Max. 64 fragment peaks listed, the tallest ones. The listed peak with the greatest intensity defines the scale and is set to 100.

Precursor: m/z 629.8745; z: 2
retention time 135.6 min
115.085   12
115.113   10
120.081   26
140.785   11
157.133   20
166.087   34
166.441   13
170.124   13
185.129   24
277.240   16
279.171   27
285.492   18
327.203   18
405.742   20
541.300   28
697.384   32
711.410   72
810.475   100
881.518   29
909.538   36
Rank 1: LAGAEVLGVVAIF (high, 99%)
Monoisotopic mass: 1257.7333 Da | Matched intensity: 69% | Backbone bonds with an ion: 7 of 12 | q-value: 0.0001 | Species: Staphylococcus aureus | Measured neutral mass: 1257.734 Da
Ion assignments: y1+ +F = 166.087, y2+ +I = 279.171, b2+ +LA = 185.129, b6+ = 541.300, b8+ +LG = 711.410, b9+ +V = 810.475, b10+ +V = 909.538, a2+ = 157.133, internal GVVA = 327.203, immonium F = 120.081

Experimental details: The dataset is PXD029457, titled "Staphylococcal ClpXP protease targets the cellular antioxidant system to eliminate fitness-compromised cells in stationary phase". Source species: Staphylococcus aureus. Digestion of the proteins employed trypsin. Measured on Orbitrap Fusion Lumos.